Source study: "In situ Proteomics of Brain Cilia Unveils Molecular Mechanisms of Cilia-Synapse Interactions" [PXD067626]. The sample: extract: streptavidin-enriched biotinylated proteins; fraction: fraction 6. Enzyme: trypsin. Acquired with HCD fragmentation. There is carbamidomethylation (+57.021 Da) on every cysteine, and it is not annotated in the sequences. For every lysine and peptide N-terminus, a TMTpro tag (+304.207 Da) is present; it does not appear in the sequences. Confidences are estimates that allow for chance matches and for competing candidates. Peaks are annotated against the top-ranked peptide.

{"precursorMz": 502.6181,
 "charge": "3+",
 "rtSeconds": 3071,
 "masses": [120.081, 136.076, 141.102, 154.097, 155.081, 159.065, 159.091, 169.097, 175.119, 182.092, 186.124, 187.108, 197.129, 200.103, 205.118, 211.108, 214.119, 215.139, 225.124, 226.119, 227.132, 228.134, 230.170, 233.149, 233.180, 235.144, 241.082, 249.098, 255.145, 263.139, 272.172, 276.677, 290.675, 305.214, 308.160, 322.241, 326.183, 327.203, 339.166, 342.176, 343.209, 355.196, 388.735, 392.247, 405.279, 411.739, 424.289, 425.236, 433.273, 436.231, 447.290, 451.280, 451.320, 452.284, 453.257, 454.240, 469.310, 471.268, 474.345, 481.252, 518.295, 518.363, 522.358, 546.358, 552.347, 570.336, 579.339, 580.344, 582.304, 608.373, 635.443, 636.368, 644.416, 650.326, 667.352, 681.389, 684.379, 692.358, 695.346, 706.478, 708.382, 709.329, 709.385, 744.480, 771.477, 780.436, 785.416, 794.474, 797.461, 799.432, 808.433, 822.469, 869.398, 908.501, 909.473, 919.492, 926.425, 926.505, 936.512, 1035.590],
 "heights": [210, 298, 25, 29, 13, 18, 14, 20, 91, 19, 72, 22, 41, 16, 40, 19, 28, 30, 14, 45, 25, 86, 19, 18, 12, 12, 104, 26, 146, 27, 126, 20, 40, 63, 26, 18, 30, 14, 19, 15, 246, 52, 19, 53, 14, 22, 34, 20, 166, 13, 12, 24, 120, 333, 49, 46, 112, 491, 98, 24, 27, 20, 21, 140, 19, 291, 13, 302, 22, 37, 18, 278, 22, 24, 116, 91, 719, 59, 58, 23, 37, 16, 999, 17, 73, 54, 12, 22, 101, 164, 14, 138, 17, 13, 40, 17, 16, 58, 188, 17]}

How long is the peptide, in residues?
Its length is 10 residues.

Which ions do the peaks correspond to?
175.119 (y1); 272.172 (y2); 343.209 (y3); 471.268 (y4); 570.336 (y5); 684.379 (y6); 797.461 (y7); 926.505 (y8); 452.284 (b1); 580.344 (b2); 709.385 (b3); 822.469 (b4); 936.512 (b5); 255.145 (y2-NH3); 326.183 (y3-NH3); 453.257 (y4-H2O); 454.240 (y4-NH3); 667.352 (y6-NH3); 780.436 (y7-NH3); 908.501 (y8-H2O); 909.473 (y8-NH3); 692.358 (b3-NH3); 919.492 (b5-NH3); 424.289 (a1); 552.347 (a2); 681.389 (a3); 794.474 (a4); 141.102 (AP-CO internal); 169.097 (AP internal); 186.124 (NV-CO internal); 200.103 (QA internal); 214.119 (NV internal); 228.134 (LN internal); 327.203 (LNV internal); 342.176 (NVQ internal); 120.081 (imm. F); 305.214 (intact tag)

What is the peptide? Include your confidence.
{"FQELNVQAPR": "99%"}

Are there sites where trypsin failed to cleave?
Zero missed sites.

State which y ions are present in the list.
y1, y2, y3, y4, y5, y6, y7 and y8.

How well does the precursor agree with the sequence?
Using the theoretical m/z of 502.6180, one obtains an error of +0.1 ppm.